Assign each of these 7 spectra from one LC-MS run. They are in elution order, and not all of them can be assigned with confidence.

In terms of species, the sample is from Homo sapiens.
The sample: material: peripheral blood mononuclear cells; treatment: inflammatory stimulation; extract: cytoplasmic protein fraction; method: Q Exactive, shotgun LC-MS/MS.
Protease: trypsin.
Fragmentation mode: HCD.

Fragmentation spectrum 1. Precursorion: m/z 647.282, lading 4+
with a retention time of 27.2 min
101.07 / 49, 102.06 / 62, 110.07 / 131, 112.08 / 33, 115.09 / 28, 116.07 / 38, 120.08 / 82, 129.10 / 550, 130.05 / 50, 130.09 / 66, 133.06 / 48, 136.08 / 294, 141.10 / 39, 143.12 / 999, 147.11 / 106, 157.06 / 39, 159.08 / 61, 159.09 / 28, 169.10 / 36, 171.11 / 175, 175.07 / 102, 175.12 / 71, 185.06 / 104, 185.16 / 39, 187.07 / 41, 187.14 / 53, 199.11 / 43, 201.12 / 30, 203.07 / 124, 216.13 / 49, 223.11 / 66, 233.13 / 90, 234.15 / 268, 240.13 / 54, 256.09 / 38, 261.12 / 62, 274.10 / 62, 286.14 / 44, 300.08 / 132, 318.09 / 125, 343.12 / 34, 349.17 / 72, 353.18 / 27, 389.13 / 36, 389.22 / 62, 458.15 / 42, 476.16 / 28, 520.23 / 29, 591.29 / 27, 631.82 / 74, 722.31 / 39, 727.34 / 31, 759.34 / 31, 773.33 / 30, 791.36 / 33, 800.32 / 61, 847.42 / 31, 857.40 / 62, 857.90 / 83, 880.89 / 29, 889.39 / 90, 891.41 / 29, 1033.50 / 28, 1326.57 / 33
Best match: GIDSDASYPYKAM(ox)DQKC(cam)QYDSK
ID confidence: 90%
Not ruled out: none close
Mods: oxidation on M13 and carbamidomethylation on C17
Peaks accounted for: 143.12 = a2 | 129.10 = y1-18 | 136.08 = Imm-Y | 234.15 = y2 | 171.11 = b2 | 300.08 = internal-DSD-18 | 318.09 = internal-DSD | 203.07 = internal-DS | 147.11 = y1 | 185.06 = internal-DS-18 | 175.07 = internal-DS-28 | 233.13 = internal-YP-28 | 889.39 = y14^2 | 857.90 = y14-64^2 isotope | 349.17 = y3 | 130.09 = y1-17 | 389.22 = internal-PYK | 857.40 = y14-64^2 | 261.12 = internal-YP | 274.10 = internal-SDA | 800.32 = y6 | 159.08 = internal-AS | 101.07 = Imm-Q | 216.13 = y2-18 | 286.14 = b3 | 187.07 = internal-DA | 722.31 = internal-PYKAM(ox)D | 256.09 = internal-SDA-18 | 389.13 = internal-DSDA | 727.34 = y12-64^2 | 759.34 = y12^2 | 520.23 = y8-17^2 | 880.89 = y14-17^2

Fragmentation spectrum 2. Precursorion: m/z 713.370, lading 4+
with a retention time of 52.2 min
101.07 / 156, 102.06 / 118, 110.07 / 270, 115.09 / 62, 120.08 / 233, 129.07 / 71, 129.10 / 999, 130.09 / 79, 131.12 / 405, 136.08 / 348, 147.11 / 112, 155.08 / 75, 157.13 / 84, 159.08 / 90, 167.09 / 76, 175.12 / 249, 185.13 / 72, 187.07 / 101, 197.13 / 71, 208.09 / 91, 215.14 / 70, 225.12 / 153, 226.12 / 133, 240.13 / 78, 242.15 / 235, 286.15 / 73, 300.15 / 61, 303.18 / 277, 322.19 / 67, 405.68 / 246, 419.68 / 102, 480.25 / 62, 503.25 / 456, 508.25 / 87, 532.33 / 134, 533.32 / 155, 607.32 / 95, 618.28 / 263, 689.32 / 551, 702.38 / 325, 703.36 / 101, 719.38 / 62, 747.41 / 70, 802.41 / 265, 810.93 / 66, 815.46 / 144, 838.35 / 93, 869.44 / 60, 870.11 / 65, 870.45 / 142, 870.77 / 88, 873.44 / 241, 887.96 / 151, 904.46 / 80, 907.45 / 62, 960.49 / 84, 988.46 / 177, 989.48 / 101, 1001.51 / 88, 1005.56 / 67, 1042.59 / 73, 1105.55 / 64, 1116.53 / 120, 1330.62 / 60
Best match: LQGEIAHVKKQC(cam)KN(deam)VQDAIADAEQR
ID confidence: 75%
Not ruled out: LQGEIAHVKKQ(deam)C(cam)KNVQDAIADAEQR (5%); anything else (20%)
Peaks accounted for, assuming the first: 689.32 = y6 | 503.25 = y4 | 303.18 = y2 | 110.07 = Imm-H | 802.41 = y7 | 618.28 = y5 | 175.12 = y1 | 873.44 = y8 | 242.15 = b2 | 988.46 = y9 | 101.07 = Imm-Q | 225.12 = b2-17 | 870.45 = y23^3 | 1116.53 = y10 | 102.06 = Imm-E | 286.15 = y2-17 | 322.19 = internal-IAH | 300.15 = internal-GEI | 1330.62 = y12

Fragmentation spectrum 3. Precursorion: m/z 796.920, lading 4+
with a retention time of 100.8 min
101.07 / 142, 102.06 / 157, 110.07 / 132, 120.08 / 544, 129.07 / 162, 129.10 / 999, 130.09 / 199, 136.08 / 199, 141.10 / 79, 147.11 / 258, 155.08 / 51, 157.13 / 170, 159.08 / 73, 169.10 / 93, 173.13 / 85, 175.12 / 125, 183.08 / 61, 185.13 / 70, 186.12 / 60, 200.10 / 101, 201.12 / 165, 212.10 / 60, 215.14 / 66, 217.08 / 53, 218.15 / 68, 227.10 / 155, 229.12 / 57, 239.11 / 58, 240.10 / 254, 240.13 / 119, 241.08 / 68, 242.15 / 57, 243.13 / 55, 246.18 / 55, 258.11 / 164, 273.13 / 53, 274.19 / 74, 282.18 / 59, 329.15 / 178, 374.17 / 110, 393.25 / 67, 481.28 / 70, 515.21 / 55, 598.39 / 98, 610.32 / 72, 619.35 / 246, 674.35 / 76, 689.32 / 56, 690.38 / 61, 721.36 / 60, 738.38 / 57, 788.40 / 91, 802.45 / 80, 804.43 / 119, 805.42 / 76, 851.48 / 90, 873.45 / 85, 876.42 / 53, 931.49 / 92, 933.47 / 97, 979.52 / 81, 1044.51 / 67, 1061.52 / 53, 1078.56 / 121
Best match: QQKLEQLELEKQKLQEEQENAPEFVK as its M+1 isotope
ID confidence: 90%
Not ruled out: none close
Mods: none
Peaks accounted for: 129.10 = y1-18 | 120.08 = Imm-F | 147.11 = y1 | 240.10 = b2-17 | 619.35 = y5 | 130.09 = y1-17 | 102.06 = Imm-E | 101.07 = a1 | 804.43 = y7 | 374.17 = internal-PEF | 933.47 = y8 | 851.48 = b7-17 | 979.52 = b8-18 | 610.32 = b5-17 | 481.28 = b4-17 | 1044.51 = y9-17 | 393.25 = y3 | 690.38 = y6 | 239.11 = b2-18 | 738.38 = b6-17 | 246.18 = y2 | 515.21 = internal-QEEQ | 1061.52 = y9

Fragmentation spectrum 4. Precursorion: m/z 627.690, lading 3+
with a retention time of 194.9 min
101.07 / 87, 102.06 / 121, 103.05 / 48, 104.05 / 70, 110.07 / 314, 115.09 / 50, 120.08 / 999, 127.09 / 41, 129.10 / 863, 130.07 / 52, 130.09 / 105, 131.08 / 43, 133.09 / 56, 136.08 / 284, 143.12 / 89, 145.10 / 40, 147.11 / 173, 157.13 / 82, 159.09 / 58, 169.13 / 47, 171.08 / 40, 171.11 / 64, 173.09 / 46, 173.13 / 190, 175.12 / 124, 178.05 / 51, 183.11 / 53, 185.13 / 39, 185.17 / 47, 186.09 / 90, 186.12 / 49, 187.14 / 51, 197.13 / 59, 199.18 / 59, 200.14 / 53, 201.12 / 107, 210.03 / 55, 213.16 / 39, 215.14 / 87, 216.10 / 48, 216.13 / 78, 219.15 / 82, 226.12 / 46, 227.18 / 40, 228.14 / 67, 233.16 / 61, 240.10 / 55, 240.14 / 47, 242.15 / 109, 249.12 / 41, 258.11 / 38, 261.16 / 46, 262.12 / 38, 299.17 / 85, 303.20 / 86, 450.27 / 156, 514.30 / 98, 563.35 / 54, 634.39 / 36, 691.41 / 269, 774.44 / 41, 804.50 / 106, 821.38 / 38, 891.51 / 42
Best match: SKANIIFN(deam)TSLGAIFGVK
ID confidence: 80%
Not ruled out: SKANIIFNTSLGAIFGVK as its M+1 isotope (15%)
Peaks accounted for, assuming the first: 120.08 = Imm-F | 129.10 = y1-18 | 691.41 = y7 | 147.11 = y1 | 450.27 = y4 | 242.15 = internal-LGA | 804.50 = y8 | 130.09 = y1-17 | 514.30 = b5 | 303.20 = y3 | 299.17 = internal-ANI | 216.13 = b2 | 563.35 = y5 | 891.51 = y9 | 774.44 = b7 | 634.39 = y6

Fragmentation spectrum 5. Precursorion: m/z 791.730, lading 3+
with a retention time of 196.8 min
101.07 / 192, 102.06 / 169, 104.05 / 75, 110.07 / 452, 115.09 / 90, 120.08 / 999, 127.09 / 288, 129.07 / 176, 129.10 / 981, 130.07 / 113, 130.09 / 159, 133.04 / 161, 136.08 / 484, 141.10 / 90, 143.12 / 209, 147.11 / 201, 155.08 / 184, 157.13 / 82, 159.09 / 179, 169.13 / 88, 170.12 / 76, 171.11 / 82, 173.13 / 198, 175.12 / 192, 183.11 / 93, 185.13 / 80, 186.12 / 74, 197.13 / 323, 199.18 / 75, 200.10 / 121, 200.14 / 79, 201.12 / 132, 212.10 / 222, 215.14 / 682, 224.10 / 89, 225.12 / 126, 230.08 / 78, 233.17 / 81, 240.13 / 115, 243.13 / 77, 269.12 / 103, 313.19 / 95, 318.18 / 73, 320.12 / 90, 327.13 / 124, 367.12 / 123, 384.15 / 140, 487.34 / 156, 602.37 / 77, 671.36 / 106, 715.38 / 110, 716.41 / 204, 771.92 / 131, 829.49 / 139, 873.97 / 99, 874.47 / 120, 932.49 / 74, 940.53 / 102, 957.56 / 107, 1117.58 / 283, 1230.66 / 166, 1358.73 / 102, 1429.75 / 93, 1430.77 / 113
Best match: EIGPN(deam)DGFLAQLC(cam)QLNDRLAK
ID confidence: 80%
Not ruled out: EIGPNDGFLAQLC(cam)QLNDRLAK as its M+1 isotope (10%)
Peaks accounted for, assuming the first: 120.08 = Imm-F | 129.10 = y1-18 | 215.14 = a2 | 1117.58 = y9 | 716.41 = y6 | 147.11 = y1 | 101.07 = Imm-Q | 102.06 = a1 | 1230.66 = y10 | 133.04 = Imm-C(cam) | 130.09 = y1-17 | 487.34 = y4 | 829.49 = y7 | 201.12 = y2-17 | 771.92 = y13^2 | 225.12 = b2-18 | 874.47 = y15^2 isotope | 715.38 = y12^2 | 957.56 = y8 | 671.36 = y11-17^2 | 1358.73 = y11 | 940.53 = y8-17 | 873.97 = y15^2 | 313.19 = internal-LAQ | 1429.75 = y12 | 320.12 = internal-DGF | 200.14 = y2-18 | 243.13 = b2 | 602.37 = y5 | 318.18 = internal-GFL

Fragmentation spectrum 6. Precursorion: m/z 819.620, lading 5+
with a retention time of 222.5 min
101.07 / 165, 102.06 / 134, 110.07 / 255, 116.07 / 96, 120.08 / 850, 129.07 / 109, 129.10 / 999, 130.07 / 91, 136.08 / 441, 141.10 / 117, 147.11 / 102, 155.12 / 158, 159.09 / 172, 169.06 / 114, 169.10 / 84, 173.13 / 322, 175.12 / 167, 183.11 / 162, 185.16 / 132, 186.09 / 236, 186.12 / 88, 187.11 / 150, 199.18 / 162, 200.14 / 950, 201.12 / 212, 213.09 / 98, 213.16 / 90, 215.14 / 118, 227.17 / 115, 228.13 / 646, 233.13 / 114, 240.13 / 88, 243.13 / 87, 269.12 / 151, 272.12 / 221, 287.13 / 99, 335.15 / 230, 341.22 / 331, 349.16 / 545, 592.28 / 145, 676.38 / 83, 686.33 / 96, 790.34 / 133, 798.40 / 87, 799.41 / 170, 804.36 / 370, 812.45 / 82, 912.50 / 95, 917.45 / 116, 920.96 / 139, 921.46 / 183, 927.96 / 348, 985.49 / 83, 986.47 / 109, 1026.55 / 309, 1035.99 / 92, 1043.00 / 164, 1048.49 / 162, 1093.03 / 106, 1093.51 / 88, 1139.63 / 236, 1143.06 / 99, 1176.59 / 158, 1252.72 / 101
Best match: NIILEEGKEILVGDVGQTVDDPYATFVKM(ox)LPDKDC(cam)R
ID confidence: 90%
Not ruled out: none close
Mods: oxidation on M29 and carbamidomethylation on C35
Peaks accounted for: 200.14 = a2 | 120.08 = Imm-F | 228.13 = b2 | 136.08 = Imm-Y | 341.22 = b3 | 1026.55 = b9 | 1139.63 = b10 | 335.15 = y2 | 272.12 = internal-VGD | 175.12 = y1 | 101.07 = Imm-Q | 269.12 = internal-GQT-18 | 102.06 = Imm-E | 790.34 = y6 | 986.47 = y16^2 | 1252.72 = b11 | 287.13 = internal-GQT | 1093.51 = y18^2

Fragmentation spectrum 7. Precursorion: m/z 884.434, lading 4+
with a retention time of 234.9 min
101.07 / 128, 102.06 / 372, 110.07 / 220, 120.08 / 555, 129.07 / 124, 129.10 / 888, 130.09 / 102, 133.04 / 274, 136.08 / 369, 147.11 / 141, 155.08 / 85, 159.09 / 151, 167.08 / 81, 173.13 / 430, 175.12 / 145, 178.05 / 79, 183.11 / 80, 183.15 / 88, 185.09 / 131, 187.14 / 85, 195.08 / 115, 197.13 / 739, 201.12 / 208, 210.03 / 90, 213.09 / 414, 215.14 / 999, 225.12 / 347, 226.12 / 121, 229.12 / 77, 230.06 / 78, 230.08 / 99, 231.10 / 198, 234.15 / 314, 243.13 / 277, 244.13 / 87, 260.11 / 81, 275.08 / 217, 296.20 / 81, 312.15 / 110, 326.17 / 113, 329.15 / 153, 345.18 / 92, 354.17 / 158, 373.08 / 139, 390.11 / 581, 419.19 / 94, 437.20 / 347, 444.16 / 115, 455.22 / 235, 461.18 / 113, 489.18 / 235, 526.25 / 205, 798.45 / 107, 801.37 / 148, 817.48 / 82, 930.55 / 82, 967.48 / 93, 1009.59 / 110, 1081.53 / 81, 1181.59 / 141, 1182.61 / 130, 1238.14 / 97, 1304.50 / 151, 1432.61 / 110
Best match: ELETVC(cam)NDVLSLLDKFLIKNC(cam)NDFQYESK
ID confidence: 90%
Not ruled out: none close
Mods: carbamidomethylation on C6 and carbamidomethylation on C21
Peaks accounted for: 215.14 = a2 | 129.10 = y1-18 | 390.11 = internal-C(cam)ND | 120.08 = Imm-F | 102.06 = a1 | 136.08 = Imm-Y | 225.12 = b2-18 | 234.15 = y2 | 243.13 = b2 | 133.04 = Imm-C(cam) | 489.18 = internal-VC(cam)ND | 455.22 = b4-18 | 526.25 = y4 | 354.17 = b3-18 | 329.15 = internal-NDV | 147.11 = y1 | 1181.59 = y19^2 | 101.07 = Imm-Q | 1432.61 = y11 | 130.09 = y1-17 | 1238.14 = y20^2 | 967.48 = y15^2 | 345.18 = y3-18 | 1081.53 = y17^2